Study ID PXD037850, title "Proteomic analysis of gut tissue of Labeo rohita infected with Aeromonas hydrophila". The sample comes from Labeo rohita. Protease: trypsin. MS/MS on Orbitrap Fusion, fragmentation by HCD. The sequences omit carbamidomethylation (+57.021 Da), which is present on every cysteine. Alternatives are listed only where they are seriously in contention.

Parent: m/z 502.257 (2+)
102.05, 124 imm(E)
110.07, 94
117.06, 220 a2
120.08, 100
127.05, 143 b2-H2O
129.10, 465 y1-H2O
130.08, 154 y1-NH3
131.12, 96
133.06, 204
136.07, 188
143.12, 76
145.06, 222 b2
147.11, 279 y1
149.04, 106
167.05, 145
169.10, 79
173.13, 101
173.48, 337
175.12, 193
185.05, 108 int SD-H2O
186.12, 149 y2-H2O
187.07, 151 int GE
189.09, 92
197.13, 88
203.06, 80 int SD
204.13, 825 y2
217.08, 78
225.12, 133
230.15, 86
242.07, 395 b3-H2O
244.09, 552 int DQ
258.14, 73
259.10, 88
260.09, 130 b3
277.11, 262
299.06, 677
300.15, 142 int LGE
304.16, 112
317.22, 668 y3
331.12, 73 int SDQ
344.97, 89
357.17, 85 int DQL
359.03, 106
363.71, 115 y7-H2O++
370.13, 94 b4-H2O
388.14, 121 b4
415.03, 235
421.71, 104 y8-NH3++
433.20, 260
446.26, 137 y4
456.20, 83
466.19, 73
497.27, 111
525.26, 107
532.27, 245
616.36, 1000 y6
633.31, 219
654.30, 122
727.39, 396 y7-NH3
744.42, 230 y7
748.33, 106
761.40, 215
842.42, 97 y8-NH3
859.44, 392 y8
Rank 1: GSDQLGELGK (0.99)
Mods: none
Calculated monoisotopic mass: 1002.4982 Da
Explained intensity: 59%
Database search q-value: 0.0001
From protein: ATPase inhibitor, mitochondrial (ROHU_003202, A0A498NVV9)
Position in protein: 2-11
Organism: Labeo rohita
Order taken from the database: G1-S2, L5-G6